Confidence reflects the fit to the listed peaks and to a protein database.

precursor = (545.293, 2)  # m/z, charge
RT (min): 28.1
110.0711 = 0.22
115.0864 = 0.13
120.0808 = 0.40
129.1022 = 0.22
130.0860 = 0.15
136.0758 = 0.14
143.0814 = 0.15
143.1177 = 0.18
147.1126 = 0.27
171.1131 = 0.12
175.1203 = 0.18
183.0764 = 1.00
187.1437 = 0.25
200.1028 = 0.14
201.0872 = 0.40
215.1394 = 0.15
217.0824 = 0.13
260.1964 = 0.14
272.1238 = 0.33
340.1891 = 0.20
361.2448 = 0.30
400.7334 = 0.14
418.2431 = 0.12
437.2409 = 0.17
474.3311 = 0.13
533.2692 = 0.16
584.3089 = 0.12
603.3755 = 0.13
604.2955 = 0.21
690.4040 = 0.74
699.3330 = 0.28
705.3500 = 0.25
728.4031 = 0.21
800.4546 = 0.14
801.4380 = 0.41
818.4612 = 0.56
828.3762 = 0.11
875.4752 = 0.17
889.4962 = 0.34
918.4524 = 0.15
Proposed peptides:
- (+42.01)-SAAQSEITLK, 0.99
Mods: acetylation on the N-terminus
Molecular formula: C46H80N12O18
Calculated monoisotopic mass: 1088.5714 Da
Matched intensity: 65%
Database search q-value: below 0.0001
From protein: Interferon-inducible protein 56 (SMAX5B_009236, A0A2U9C330)
Marked peaks: internal AA-CO = 115.0864 | y1-H2O = 129.1022 | y1-NH3 = 130.0860 | internal AA = 143.0814 | y1 = 147.1126 | b2-H2O = 183.0764 | internal IT-CO = 187.1437 | internal AQ = 200.1028 | b2 = 201.0872 | internal IT = 215.1394 | internal SE = 217.0824 | y2 = 260.1964 | b3 = 272.1238 | y3 = 361.2448 | y7-H2O++ = 400.7334 | y4 = 474.3311 | y5 = 603.3755 | y6 = 690.4040 | y7-H2O = 800.4546 | y7-NH3 = 801.4380 | y7 = 818.4612 | y8 = 889.4962

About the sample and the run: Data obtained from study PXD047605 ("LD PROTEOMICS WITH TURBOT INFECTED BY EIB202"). The biological source of the sample is Scophthalmus maximus. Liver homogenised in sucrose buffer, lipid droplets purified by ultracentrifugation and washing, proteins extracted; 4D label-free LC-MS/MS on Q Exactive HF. Recorded for this sample: material: liver lipid droplets; time: 48 hours post-injection; treatment: PBS injection (control). The peptides come from proteins digested with trypsin. How were the spectra acquired? On Q Exactive HF, using HCD.